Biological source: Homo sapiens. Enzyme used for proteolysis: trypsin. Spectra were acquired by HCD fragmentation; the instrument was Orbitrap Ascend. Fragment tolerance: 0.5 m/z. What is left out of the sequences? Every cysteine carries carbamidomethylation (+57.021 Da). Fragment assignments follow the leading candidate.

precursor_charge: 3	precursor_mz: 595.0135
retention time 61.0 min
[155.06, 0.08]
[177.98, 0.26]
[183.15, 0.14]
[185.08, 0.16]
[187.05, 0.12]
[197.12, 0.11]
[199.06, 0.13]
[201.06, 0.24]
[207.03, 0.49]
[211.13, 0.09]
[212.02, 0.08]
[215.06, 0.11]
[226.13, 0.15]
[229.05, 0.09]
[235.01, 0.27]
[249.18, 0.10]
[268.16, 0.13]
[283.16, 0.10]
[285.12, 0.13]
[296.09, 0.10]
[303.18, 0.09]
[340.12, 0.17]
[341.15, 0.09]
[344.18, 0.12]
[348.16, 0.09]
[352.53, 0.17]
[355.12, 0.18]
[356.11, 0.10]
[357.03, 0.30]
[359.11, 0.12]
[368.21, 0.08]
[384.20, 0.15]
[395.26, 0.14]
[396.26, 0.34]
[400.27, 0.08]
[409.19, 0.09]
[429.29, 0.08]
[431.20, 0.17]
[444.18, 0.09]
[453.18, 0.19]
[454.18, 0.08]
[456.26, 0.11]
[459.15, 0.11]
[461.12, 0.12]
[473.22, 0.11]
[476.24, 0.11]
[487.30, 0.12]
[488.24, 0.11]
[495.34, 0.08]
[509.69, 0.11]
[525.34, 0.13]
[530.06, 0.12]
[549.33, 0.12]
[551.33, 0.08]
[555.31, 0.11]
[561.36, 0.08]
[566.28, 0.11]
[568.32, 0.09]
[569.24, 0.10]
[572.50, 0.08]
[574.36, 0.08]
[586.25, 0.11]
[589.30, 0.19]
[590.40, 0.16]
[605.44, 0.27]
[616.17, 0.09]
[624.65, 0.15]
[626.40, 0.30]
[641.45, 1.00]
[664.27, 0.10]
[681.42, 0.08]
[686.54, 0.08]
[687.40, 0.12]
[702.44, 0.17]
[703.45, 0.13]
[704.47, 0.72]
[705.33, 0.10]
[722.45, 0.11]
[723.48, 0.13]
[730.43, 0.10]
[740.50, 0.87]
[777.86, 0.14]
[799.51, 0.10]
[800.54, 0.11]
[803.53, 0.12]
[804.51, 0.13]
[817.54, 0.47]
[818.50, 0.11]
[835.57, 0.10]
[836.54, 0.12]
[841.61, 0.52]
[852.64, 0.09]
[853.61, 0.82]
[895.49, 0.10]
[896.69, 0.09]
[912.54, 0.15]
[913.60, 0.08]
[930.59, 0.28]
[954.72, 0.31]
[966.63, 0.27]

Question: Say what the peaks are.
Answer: 740.50: y7, 853.61: y8, 704.47: b6, 817.54: b7, 396.26: y4, 626.40: y6, 930.59: b8, 966.63: y9, 525.34: y5, 687.40: b6-NH3, 818.50: b7 isotope, 705.33: b6 isotope, 799.51: b7-H2O, 211.13: b2-H2O, 155.06: y1

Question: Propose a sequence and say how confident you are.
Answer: DLK(+8)PQNLLINTEGAIK(+8) [99%]

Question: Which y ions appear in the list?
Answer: y1, y4, y5, y6, y7, y8 and y9.

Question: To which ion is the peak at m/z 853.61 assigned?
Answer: m/z 853.61 is due to y8, that is, the last 8 residues (INTEGAIK), charge 1+.

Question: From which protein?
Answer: Cyclin-dependent kinase 2 (CDK2, P24941), residues 127 to 142.